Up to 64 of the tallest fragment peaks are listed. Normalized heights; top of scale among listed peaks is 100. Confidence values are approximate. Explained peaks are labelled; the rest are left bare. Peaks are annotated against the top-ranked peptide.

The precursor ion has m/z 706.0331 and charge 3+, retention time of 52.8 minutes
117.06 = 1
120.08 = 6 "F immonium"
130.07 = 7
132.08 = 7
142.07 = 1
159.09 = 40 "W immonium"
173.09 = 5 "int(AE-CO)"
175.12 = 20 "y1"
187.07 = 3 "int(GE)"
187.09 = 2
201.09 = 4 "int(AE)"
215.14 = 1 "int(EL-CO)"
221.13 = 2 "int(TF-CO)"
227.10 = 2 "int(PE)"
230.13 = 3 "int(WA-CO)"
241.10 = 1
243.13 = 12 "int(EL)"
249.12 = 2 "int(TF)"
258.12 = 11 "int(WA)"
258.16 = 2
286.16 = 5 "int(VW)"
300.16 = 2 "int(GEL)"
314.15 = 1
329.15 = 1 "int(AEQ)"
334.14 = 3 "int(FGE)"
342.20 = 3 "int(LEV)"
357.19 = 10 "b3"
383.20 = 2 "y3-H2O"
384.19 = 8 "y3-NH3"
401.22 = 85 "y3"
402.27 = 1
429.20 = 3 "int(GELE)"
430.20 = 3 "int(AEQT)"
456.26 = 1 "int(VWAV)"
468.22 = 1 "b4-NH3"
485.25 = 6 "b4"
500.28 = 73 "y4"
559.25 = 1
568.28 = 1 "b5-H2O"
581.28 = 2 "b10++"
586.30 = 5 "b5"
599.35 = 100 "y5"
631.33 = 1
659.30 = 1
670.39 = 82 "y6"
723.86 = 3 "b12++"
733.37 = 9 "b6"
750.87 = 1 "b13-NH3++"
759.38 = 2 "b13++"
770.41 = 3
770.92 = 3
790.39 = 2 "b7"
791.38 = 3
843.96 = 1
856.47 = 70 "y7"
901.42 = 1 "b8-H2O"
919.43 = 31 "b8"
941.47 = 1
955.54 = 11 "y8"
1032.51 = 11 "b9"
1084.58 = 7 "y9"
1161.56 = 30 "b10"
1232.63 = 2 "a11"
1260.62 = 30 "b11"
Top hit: RAEQTFGELEVWAVVPER [high, 99%]
Bond coverage: 14 of 17 | Protein match: Pre-mRNA-processing factor 40 homolog B (PRPF40B, Q6NWY9) | Location: 368-385 | Taxon: Homo sapiens | Precursor neutral mass: 2115.077 Da | Order not shown by the fragments: R1-E3, P16-E17

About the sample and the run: Biological source: Homo sapiens. Digested with trypsin. Spectra were acquired by HCD fragmentation.